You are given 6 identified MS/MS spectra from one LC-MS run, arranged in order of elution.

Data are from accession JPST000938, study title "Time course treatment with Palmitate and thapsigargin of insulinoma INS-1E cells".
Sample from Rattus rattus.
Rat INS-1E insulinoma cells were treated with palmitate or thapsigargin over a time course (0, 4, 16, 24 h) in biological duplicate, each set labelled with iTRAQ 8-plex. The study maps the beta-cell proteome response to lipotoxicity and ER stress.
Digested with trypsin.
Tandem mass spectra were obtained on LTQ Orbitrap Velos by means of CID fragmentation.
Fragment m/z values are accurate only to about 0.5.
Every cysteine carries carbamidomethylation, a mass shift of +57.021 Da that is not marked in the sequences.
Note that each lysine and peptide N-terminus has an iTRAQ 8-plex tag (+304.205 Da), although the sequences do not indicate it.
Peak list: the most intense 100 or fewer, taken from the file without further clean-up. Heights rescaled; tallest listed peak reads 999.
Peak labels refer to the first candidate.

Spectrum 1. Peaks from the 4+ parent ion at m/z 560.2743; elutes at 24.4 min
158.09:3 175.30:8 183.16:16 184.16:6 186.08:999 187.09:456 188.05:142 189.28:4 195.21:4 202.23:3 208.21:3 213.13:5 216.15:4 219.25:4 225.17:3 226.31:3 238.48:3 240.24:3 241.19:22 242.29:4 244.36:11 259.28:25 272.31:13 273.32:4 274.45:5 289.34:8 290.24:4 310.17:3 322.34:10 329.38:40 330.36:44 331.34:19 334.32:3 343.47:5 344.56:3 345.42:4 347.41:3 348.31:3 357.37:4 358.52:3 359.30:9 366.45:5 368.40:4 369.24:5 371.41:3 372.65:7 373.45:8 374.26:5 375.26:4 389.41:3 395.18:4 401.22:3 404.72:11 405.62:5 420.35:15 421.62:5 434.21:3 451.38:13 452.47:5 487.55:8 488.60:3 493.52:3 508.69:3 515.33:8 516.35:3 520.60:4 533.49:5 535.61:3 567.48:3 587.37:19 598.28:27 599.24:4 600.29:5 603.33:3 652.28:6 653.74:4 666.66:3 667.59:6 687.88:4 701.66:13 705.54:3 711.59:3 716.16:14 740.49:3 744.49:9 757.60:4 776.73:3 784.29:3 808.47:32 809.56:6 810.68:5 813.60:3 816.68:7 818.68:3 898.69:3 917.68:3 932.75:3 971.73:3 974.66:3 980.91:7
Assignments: 808.47 y6, 329.38 b3(2+), 809.56 y6 iso1
Likeliest peptide: VRPEEEQEEPLM[Oxidation]EM[Oxidation]R (very likely, 90%)

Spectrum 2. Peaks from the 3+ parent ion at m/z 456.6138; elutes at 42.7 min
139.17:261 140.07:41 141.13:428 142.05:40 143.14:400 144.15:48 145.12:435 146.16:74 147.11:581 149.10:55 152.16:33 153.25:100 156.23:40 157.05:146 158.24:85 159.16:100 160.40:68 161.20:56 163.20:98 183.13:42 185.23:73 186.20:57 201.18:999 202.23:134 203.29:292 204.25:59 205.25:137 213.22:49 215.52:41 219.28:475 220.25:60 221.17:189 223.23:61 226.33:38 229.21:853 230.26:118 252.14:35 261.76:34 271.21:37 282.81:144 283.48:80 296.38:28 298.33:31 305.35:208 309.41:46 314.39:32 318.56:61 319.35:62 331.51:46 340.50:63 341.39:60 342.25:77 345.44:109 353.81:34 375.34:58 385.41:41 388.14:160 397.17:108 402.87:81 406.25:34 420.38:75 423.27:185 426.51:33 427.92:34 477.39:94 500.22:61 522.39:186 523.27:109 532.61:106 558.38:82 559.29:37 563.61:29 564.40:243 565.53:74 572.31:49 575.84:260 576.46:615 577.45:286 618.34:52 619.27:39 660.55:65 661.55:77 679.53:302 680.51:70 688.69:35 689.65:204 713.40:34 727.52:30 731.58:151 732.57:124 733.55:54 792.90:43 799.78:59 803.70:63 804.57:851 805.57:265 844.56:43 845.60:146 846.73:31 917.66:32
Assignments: 564.40 y2, 282.81 y2(2+), 679.53 y3, 397.17 y4(2+), 420.38 b1, 477.39 b2, 576.46 b3, 689.65 b4, 345.44 b4(2+), 804.57 b5, 402.87 b5(2+), 917.66 b6, 558.38 b3-H2O, 559.29 b3-H2O iso1, 565.53 y2 iso1, 577.45 b3 iso1, 680.51 y3 iso1, 805.57 b5 iso1
Likeliest peptide: DGVLDLK (very likely, 95%)

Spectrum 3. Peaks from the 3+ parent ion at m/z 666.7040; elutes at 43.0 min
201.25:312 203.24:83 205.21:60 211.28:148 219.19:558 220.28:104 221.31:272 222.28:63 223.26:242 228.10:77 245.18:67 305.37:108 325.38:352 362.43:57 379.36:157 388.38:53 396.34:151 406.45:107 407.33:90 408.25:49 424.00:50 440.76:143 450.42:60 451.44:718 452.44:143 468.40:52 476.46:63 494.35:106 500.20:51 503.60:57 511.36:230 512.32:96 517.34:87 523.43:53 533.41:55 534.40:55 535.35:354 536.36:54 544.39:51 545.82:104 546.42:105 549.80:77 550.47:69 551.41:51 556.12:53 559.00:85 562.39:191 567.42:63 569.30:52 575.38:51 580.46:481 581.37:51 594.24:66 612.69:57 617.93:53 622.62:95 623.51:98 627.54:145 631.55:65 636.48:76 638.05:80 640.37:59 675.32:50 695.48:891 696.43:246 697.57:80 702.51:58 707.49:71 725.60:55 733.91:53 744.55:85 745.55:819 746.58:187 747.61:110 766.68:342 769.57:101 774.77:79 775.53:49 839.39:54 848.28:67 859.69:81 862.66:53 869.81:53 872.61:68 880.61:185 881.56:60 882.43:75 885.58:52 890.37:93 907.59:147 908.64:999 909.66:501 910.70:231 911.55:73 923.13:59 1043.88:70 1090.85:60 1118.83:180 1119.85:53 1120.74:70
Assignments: 451.44 y1, 580.46 y2, 695.48 y3, 766.68 y4, 880.61 y5, 545.82 y7(2+), 627.54 y8(2+), 406.45 b1, 535.35 b2, 745.55 b4, 908.64 b5, 1118.83 b7, 562.39 y2-H2O, 517.34 b2-H2O, 494.35 b6-H2O(2+), 452.44 y1 iso1, 536.36 b2 iso1, 581.37 y2 iso1, 696.43 y3 iso1, 746.58 b4 iso1, 881.56 y5 iso1, 909.66 b5 iso1, 1119.85 b7 iso1
Likeliest peptide: TEPIYPLNADEK (near certain, 99%)

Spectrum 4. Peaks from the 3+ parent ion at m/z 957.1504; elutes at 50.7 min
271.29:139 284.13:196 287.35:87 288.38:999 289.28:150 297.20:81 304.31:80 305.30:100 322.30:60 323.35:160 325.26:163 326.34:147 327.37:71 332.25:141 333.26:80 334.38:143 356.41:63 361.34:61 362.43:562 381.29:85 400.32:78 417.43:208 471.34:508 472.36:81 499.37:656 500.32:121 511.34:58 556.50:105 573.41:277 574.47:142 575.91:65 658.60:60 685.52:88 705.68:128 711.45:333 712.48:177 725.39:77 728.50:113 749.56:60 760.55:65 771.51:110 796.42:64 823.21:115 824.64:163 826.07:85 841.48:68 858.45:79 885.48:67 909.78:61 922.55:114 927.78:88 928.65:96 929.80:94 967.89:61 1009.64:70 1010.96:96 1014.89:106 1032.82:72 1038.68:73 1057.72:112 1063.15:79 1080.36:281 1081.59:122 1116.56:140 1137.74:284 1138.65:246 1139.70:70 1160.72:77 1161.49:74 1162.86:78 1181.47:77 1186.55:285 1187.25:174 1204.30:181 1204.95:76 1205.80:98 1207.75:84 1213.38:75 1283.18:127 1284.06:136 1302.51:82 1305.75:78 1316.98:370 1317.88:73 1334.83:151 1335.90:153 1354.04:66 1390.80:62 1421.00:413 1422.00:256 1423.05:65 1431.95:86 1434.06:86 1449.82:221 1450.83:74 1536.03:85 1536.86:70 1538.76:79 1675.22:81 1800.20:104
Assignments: 288.38 y2, 417.43 y3, 573.41 y4, 287.35 y4(2+), 1334.83 y11, 1449.82 y12, 725.39 y12(2+), 1080.36 y19(2+), 1186.55 y21(2+), 362.43 b1, 499.37 b2, 356.41 b4(2+), 824.64 b5, 1009.64 b7, 1137.74 b8, 1305.75 b10, 1421.00 b11, 1063.15 b17(2+), 271.29 y2-NH3, 400.32 y3-NH3, 556.50 y4-NH3, 728.50 y6-NH3, 928.65 y8-NH3, 1057.72 y9-NH3, 334.38 a1, 471.34 a2, 500.32 b2 iso1, 1138.65 b8 iso1, 1335.90 y11 iso1, 1422.00 b11 iso1, 1450.83 y12 iso1
Likeliest peptide: GHPDLQGQPADDIFESIGDRELR (near certain, 99%)

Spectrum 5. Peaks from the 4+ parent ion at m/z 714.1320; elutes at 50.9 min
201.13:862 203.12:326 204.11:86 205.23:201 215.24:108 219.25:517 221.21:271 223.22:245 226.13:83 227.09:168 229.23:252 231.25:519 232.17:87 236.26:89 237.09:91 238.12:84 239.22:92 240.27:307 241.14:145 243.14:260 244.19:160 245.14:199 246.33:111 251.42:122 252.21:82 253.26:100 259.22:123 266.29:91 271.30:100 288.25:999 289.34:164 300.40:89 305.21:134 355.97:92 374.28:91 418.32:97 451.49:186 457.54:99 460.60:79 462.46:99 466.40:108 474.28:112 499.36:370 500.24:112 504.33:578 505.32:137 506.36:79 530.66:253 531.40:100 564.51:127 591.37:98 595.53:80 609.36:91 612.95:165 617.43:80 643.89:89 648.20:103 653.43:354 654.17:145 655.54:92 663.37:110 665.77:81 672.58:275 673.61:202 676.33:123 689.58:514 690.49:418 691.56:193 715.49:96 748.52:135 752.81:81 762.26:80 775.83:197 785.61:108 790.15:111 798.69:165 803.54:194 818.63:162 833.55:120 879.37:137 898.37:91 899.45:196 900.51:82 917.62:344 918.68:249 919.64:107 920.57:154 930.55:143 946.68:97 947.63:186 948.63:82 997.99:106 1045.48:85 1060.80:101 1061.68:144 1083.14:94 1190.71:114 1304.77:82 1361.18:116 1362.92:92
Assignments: 288.25 y2, 504.33 y4, 690.49 y6, 803.54 y7, 917.62 y8, 775.83 y11(2+), 231.25 b1(2+), 689.58 b3, 818.63 b4, 947.63 b5, 1060.80 b6, 595.53 b7(2+), 1304.77 b8, 271.30 y2-NH3, 930.55 b5-NH3, 505.32 y4 iso1, 691.56 y6 iso1, 918.68 y8 iso1, 948.63 b5 iso1
Likeliest peptide: RLDEELEDAEKNLGESEIR (near certain, 99%)

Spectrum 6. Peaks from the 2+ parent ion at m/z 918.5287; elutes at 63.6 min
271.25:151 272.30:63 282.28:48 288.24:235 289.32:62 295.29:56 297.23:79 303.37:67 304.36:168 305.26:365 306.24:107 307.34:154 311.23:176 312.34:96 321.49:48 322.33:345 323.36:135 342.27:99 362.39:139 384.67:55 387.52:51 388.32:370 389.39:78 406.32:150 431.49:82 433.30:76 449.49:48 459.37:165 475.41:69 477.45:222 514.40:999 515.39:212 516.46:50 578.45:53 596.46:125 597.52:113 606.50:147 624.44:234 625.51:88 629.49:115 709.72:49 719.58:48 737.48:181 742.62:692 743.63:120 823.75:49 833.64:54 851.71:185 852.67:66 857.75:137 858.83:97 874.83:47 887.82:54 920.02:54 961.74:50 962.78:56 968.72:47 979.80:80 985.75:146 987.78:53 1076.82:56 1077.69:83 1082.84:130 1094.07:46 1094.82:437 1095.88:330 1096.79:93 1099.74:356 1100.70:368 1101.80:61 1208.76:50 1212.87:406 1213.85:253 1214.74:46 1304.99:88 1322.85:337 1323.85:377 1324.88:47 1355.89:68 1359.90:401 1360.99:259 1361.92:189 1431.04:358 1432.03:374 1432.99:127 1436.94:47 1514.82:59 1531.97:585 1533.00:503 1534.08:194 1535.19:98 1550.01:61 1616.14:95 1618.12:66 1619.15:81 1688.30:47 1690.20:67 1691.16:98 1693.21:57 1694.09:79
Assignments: 288.24 y2, 514.40 y4, 629.49 y5, 742.62 y6, 857.75 y7, 985.75 y8, 1099.74 y9, 1212.87 y10, 1359.90 y11, 1431.04 y12, 406.32 b1, 477.45 b2, 624.44 b3, 737.48 b4, 851.71 b5, 979.80 b6, 1094.82 b7, 1322.85 b9, 271.25 y2-NH3, 968.72 y8-NH3, 459.37 b2-H2O, 606.50 b3-H2O, 719.58 b4-H2O, 833.64 b5-H2O, 961.74 b6-H2O, 962.78 b6-NH3, 1076.82 b7-H2O, 1077.69 b7-NH3, 1531.97 b11-NH3, 449.49 a2, 596.46 a3, 709.72 a4, 823.75 a5, 515.39 y4 iso1, 625.51 b3 iso1, 743.63 y6 iso1, 852.67 b5 iso1, 858.83 y7 iso1, 1095.88 b7 iso1, 1213.85 y10 iso1, 1360.99 y11 iso1, 1432.03 y12 iso1, 1533.00 b11-NH3 iso1
Likeliest peptide: TAFLNQDLDLLLR (near certain, 99%)